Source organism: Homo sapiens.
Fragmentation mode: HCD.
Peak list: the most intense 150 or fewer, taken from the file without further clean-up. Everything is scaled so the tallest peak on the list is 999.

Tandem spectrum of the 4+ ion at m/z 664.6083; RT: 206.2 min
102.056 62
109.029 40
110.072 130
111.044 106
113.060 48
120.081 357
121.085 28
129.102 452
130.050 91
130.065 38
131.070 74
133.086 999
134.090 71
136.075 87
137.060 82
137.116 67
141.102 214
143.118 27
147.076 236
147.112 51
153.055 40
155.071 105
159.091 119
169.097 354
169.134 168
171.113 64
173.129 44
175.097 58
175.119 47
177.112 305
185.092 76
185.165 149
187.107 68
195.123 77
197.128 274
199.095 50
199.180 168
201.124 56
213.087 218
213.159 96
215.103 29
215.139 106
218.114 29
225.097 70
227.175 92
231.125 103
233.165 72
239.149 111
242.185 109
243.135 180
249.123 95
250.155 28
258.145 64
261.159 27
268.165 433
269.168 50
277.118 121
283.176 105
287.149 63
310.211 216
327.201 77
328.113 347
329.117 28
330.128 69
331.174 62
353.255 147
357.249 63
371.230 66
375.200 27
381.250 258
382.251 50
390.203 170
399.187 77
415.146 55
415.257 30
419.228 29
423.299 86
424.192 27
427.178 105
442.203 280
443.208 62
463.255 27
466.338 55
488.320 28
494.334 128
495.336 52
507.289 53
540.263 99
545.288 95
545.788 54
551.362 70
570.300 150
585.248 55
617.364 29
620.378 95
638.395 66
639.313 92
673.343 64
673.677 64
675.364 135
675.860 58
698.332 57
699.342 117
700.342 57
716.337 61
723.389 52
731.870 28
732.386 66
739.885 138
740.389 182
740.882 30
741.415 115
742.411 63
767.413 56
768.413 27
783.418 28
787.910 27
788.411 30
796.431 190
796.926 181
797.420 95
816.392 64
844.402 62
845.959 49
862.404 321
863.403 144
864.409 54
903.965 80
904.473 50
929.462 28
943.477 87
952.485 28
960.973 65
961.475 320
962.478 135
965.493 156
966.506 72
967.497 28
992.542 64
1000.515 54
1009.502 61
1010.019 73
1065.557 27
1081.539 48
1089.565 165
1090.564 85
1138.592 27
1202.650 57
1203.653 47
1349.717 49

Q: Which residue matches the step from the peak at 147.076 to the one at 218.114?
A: The peaks are 71.038 apart, matching alanine (A) with residue mass 71.037.

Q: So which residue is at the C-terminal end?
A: Q, that is, glutamine.

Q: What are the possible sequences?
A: {"APVILGSPDDVLEFLKVYEKHSAQ": "very high"}

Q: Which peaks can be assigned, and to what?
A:
* 147.076 = y1
* 218.114 = y2
* 442.203 = y4
* 570.300 = y5
* 699.342 = y6
* 862.404 = y7
* 961.475 = y8
* 1089.565 = y9
* 545.288 = y9^2+
* 1202.650 = y10
* 1349.717 = y11
* 675.364 = y11^2+
* 739.885 = y12^2+
* 796.431 = y13^2+
* 845.959 = y14^2+
* 673.343 = y17^3+
* 1081.539 = y19^2+
* 169.097 = b2
* 268.165 = b3
* 381.250 = b4
* 494.334 = b5
* 965.493 = b10
* 130.050 = y1-NH3
* 424.192 = y4-H2O
* 844.402 = y7-H2O
* 787.910 = y13-NH3^2+
* 1000.515 = y17-H2O^2+
* 250.155 = b3-H2O
* 620.378 = b7-H2O
* 141.102 = a2
* 353.255 = a4
* 466.338 = a5
* 258.145 = int LGS
* 310.211 = int PVI
* 328.113 = int PDD
* 330.128 = int DDV
* 371.230 = int ILGS
* 390.203 = int LEF
* 415.146 = int SPDD
* 423.299 = int PVIL
* 427.178 = int PDDV
* 488.320 = int FLKV
* 540.263 = int PDDVL
* 102.056 = imm. E
* 110.072 = imm. H
* 120.081 = imm. F
* 136.075 = imm. Y
* 121.085 = imm. F isotope
* 269.168 = b3 isotope
* 329.117 = int PDD isotope
* 382.251 = b4 isotope
* 443.208 = y4 isotope
* 495.336 = b5 isotope
* 545.788 = y9^2+ isotope
* 673.677 = y17^3+ isotope
* 675.860 = y11^2+ isotope
* 700.342 = y6 isotope
* 740.389 = y12^2+ isotope
* 788.411 = y13-NH3^2+ isotope
* 796.926 = y13^2+ isotope
* 863.403 = y7 isotope
* 864.409 = y7 2nd isotope
* 962.478 = y8 isotope
* 1090.564 = y9 isotope
* 1203.653 = y10 isotope

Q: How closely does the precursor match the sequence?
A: The error is +3.2 ppm relative to the theoretical m/z of 664.6062.

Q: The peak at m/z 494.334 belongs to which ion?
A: The m/z 494.334 peak is b5, meaning the first 5 residues (APVIL), charge 1+.